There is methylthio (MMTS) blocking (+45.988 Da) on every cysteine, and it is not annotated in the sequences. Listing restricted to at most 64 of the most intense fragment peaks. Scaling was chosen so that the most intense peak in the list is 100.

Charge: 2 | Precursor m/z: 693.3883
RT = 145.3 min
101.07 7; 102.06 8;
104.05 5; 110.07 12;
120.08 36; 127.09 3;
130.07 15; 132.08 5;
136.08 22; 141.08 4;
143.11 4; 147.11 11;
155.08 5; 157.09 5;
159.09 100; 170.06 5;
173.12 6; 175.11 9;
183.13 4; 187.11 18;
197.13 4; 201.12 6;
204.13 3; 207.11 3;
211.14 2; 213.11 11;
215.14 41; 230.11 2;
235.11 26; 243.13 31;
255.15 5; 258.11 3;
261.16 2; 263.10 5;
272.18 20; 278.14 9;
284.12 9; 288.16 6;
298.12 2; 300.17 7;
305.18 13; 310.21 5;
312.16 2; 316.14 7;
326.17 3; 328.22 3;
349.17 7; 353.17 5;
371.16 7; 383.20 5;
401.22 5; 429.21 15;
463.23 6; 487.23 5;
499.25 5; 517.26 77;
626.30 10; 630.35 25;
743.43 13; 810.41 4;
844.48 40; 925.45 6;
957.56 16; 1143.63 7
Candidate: LEWLTLLPDASK
Posterior probability: 99%
Not ruled out: -
Formula: C65H104N14O19
Monoisotopic mass: 1384.7602 Da
Precursor mass error: +1.3 ppm
Explained intensity: 59%
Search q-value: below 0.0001
From protein: Extended synaptotagmin-1 (ESYT1, A0A8V1A0A0)
Residues: 680-691
Species: Gallus gallus
Neutral mass: 1384.762 Da
Peak identities: imm(W) = 159.09; y5 = 517.26; a2 = 215.14; y8 = 844.48; b2 = 243.13; y6 = 630.35; int WL-CO = 272.18; y9 = 957.56; b3 = 429.21; y7 = 743.43; y3 = 305.18; y1 = 147.11; int PDA = 284.12; imm(E) = 102.06; int WL = 300.17; int PDAS = 371.16; a3 = 401.22; y5-H2O = 499.25; int LTL-H2O = 310.21; int LPD = 326.17; int LTL = 328.22; int LP = 211.14
Likely co-fragmented peptide: DFPGFNASQDADALYNAMK [z=3] - b2 = 263.10; y4 = 463.23; y5 = 626.30; y7 = 810.41; y8 = 925.45

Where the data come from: The sample material stems from Gallus gallus. Sample conditions: strain: specific-pathogen-free White Leghorn; material: spleen; time: 4 days post-infection. Digestion enzyme: trypsin. Acquisition was done on Q Exactive.